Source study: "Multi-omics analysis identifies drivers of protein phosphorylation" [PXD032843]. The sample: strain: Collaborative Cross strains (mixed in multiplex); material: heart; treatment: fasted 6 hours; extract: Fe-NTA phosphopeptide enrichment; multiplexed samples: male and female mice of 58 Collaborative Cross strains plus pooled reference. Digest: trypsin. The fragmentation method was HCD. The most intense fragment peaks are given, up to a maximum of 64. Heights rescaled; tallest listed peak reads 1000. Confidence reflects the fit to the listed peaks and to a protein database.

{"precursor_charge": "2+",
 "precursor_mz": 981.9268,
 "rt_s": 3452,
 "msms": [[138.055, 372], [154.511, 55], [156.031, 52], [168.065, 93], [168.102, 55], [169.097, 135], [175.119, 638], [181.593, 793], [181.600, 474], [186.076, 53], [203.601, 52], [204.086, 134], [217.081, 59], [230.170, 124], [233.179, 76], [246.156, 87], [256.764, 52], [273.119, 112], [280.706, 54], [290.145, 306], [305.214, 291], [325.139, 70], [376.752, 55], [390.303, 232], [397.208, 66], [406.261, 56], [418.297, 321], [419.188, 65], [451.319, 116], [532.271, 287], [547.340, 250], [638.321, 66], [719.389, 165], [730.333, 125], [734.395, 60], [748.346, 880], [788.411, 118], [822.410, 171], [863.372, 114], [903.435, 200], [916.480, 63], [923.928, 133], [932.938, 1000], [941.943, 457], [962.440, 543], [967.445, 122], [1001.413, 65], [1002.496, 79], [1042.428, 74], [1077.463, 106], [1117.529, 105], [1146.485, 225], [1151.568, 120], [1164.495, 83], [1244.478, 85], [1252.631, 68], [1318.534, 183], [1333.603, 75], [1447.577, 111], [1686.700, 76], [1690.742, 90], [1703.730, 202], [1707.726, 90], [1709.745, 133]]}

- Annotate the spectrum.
  y(1) at 175.119, y(2) at 290.145, y(3) at 419.188, y(4) at 532.271, y(6) at 748.346, y(7) at 863.372, y(8) at 962.440, y(9) at 1077.463, b(1) at 418.297, b(2) at 547.340, b(4) at 719.389, b(6) at 1001.413, y(2)-NH3 at 273.119, y(6)-H2O at 730.333, y(10)-H3PO4 at 1146.485, y(12)-H3PO4 at 1318.534, y(13)-H3PO4 at 1447.577, b(5)-H3PO4 at 788.411, b(6)-H3PO4 at 903.435, b(7)-H3PO4 at 1002.496, b(8)-H3PO4 at 1117.529, b(10)-H3PO4 at 1333.603, a(1) at 390.303, parent-H3PO4^2 at 932.938, int(SE) at 217.081, tag ion at 305.214

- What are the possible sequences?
  (tmtpro)-LEGDS(ph)DVDSELEDR
How sure: almost certain, 99%

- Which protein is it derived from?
  Unconventional myosin-XVIIIa (Myo18a, Q9JMH9), residues 1962 to 1975.

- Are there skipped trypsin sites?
  None.

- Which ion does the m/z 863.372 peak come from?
  m/z 863.372 represents y(7), namely the last 7 residues (DSELEDR), charge 1+.

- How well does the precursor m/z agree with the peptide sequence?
  Theory gives m/z 981.9287; the error is then -1.9 ppm.